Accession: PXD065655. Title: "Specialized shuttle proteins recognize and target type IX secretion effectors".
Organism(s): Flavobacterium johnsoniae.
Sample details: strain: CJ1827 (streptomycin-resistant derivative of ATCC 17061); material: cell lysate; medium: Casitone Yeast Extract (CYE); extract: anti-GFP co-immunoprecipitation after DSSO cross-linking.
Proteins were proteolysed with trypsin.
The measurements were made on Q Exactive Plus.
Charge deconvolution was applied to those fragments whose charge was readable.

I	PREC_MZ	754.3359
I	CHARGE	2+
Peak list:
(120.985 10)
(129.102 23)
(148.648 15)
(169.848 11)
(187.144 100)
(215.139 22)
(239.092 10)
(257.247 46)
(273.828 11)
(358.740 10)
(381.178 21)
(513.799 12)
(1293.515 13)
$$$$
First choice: TLDDTM[Oxidation]SFTVM[Oxidation]SK (about even)
Observed mass: 1506.657 Da
Peak identities:
381.178	y3
1293.515	y11
215.139	b2
129.102	y1-H2O
187.144	a2